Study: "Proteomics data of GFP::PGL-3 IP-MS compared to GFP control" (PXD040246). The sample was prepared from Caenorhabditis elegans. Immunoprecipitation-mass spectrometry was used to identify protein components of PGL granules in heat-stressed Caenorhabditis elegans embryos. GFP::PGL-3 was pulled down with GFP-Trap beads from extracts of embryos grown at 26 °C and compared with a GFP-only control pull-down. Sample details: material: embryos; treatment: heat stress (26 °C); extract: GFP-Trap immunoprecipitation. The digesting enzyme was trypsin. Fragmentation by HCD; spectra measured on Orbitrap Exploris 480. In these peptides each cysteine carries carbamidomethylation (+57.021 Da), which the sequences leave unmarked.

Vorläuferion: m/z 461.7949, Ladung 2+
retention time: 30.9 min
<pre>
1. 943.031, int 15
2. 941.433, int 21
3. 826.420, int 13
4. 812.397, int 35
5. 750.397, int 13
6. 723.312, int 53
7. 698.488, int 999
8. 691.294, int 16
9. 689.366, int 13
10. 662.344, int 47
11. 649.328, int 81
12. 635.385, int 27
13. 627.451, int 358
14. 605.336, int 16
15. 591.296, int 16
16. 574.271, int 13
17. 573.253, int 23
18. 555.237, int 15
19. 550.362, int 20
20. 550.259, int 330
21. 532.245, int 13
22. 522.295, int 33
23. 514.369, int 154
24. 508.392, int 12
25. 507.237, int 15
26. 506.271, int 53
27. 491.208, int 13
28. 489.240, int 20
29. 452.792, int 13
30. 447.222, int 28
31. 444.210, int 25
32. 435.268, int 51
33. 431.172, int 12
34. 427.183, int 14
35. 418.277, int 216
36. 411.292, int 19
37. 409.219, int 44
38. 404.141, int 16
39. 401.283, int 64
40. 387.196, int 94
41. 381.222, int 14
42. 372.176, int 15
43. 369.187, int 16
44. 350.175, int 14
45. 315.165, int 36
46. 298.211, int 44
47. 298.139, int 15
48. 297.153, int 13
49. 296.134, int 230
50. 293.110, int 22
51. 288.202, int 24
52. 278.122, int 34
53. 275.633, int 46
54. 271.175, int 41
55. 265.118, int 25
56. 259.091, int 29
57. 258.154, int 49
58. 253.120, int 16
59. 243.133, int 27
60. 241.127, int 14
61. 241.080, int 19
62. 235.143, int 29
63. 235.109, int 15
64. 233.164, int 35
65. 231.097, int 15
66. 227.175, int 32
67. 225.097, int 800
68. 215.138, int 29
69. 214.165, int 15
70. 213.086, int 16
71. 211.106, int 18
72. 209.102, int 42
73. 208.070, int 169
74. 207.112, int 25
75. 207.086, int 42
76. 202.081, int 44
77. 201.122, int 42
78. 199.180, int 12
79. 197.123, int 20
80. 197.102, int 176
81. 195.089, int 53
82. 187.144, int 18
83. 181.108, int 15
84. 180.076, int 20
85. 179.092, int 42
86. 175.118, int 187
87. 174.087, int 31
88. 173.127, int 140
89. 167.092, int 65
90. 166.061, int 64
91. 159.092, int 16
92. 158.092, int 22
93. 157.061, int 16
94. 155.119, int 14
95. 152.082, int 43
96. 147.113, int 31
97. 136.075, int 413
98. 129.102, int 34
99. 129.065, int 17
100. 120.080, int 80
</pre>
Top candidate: SHALLIIR, 99%
PTMs: none; Formula: C42H75N13O10; Backbone bonds with an ion: 7 of 7; Stretches of unproven order: none
Identified fragments: 175.118 [y1 +R]; 288.202 [y2 +I]; 401.283 [y3 +I]; 514.369 [y4 +L]; 627.451 [y5 +L]; 698.488 [y6 +A]; 418.277 [y7²⁺ +H]; 225.097 [b2 +SH]; 296.134 [b3 +A]; 409.219 [b4 +L]; 635.385 [b6 +LI]; 158.092 [y1-NH3]; 271.175 [y2-NH3]; 207.086 [b2-H2O]; 278.122 [b3-H2O]; 197.102 [a2]; 381.222 [a4]; 452.792 [precursor-H2O²⁺]; 181.108 [internal HA-CO]; 199.180 [internal LL-CO]; 209.102 [internal HA]; 227.175 [internal LL]; 298.211 [internal ALL]; 411.292 [internal ALLI]; 435.268 [internal HALL]